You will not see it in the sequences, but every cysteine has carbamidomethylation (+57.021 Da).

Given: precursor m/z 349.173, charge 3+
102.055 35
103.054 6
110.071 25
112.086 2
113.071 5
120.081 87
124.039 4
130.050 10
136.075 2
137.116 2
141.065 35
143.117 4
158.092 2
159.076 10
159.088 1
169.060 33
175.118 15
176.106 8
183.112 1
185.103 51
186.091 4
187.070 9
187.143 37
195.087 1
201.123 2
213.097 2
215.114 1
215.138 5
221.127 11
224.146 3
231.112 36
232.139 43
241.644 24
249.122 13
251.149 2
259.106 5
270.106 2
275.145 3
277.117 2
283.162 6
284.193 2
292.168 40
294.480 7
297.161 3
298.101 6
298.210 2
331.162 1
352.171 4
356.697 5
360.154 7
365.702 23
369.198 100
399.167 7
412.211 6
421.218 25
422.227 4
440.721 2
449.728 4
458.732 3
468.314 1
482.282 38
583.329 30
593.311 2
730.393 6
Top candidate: EGEFTLHGR
Conf.: very strong, 99%
Chemical formula: C45H68N14O15; Monoisotopic mass: 1044.4989 Da; From protein: Non-structural maintenance of chromosomes element 1 homolog (NSMCE1, Q8WV22); Protein positions: 163-171; Protein's organism: Homo sapiens
Fragment annotation: y3 (369.198) | imm. F (120.081) | y3^2+ (185.103) | y2 (232.139) | y5^2+ (292.168) | y4 (482.282) | internal TL-CO (187.143) | internal FT-H2O (231.112) | a1 (102.055) | b2-H2O (169.060) | y5 (583.329) | y7-H2O^2+ (421.218) | imm. H (110.071) | y4^2+ (241.644) | y6^2+ (365.702) | y1 (175.118) | internal FT (249.122) | internal FT-CO (221.127) | a2 (159.076) | b2 (187.070) | y5-H2O^2+ (283.162) | y6 (730.393) | b3-H2O (298.101) | internal TL (215.138) | y6-H2O^2+ (356.697) | internal EF-H2O (259.106) | y3-NH3 (352.171) | y8-H2O^2+ (449.728) | y8^2+ (458.732) | internal LH (251.149) | imm. R-NH3 (112.086) | internal EF (277.117) | y1-NH3 (158.092) | internal HG (195.087) | y2-NH3 (215.114)

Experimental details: The sample material stems from Homo sapiens. Conditions of this sample: extract: whole proteome; method: triplex SILAC (light/medium/heavy), basic reversed-phase fractionation, Q Exactive; silac mix: light lenalidomide 1 uM, medium lenalidomide 10 uM, heavy DMSO; fraction: 13. The proteins had been digested by trypsin. MS/MS fragmentation: HCD.